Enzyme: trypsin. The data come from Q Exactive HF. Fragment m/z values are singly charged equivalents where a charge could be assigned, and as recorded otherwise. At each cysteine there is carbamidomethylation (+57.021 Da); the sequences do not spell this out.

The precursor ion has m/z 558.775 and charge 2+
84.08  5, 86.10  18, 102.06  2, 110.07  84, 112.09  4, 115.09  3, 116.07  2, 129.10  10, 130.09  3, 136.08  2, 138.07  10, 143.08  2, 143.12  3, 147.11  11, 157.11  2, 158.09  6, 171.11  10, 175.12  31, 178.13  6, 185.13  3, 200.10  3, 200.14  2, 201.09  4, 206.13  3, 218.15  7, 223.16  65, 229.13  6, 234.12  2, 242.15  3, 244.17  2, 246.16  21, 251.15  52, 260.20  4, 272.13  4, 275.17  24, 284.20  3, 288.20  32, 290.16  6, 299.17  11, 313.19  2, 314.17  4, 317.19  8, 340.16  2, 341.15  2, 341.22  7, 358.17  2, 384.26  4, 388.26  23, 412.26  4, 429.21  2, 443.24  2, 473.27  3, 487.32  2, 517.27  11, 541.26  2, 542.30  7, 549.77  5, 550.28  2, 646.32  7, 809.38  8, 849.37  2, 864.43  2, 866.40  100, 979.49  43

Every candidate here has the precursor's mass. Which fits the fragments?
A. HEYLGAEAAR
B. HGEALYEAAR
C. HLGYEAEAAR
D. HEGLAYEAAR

The answer is C. For the b and y ions, the match counts are 5 for A, 4 for B, 9 for C and 4 for D.

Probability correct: 99%
Ion assignments:
| m/z | ion |
|---|---|
| 86.10 | immonium L/I |
| 102.06 | immonium E |
| 110.07 | immonium H |
| 112.09 | immonium R-NH3 |
| 115.09 | internal AA-CO |
| 136.08 | immonium Y |
| 143.08 | internal AA |
| 143.12 | internal LG-CO |
| 157.11 | y1-H2O |
| 158.09 | y1-NH3 |
| 171.11 | internal LG |
| 175.12 | y1 |
| 201.09 | internal EA |
| 223.16 | a2 |
| 229.13 | y2-NH3 |
| 246.16 | y2 |
| 251.15 | b2 |
| 272.13 | internal AEA |
| 290.16 | b3-H2O |
| 317.19 | y3 |
| 429.21 | y4-NH3 |
| 517.27 | y5 |
| 549.77 | precursor-H2O++ |
| 646.32 | y6 |
| 809.38 | y7 |
| 849.37 | y8-NH3 |
| 866.40 | y8 |
| 979.49 | y9 |